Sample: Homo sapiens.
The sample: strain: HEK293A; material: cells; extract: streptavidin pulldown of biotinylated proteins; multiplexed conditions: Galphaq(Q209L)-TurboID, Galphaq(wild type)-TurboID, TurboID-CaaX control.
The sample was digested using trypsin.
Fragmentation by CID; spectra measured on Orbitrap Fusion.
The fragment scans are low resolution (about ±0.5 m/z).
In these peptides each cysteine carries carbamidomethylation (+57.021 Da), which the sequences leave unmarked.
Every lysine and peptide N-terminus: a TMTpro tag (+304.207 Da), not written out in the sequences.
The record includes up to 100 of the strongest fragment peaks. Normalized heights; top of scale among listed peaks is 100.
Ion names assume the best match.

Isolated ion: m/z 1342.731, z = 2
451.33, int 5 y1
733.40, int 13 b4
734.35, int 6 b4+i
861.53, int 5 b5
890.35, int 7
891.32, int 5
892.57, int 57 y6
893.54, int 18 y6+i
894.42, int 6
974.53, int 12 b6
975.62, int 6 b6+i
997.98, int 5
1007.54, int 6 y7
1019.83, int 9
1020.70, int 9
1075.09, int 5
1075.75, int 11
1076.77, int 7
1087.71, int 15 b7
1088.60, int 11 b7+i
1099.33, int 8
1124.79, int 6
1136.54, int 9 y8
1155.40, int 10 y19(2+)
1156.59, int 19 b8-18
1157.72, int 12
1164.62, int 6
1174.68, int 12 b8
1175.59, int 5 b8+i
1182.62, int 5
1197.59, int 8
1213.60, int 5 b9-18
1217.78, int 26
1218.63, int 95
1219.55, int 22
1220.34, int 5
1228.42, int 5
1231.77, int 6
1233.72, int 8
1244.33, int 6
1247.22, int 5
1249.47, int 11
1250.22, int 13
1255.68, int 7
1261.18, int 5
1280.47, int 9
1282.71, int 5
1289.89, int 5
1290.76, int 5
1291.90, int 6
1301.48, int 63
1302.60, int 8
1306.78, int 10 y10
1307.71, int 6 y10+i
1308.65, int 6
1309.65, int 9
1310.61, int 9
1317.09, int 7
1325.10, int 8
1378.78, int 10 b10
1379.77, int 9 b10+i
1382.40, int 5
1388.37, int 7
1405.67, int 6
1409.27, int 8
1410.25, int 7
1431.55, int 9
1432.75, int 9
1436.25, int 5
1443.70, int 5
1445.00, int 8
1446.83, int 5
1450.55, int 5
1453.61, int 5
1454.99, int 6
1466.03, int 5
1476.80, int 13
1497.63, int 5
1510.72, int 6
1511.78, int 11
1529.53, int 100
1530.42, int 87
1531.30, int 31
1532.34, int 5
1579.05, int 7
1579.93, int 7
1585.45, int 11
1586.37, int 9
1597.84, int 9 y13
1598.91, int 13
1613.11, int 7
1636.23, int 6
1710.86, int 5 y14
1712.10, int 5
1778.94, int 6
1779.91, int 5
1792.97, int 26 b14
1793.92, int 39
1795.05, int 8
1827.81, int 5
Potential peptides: {"AELDQLLSGFGLEDPGSSLK": 0.99}
PTMs: only the fixed ones; Formula: C107[13C]14H196N24[15N]4O39; Matched intensity: 23%; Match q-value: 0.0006; Source protein: Tensin-3 (TNS3, Q68CZ2); Taxon: Homo sapiens; Observed mass: 2683.447 Da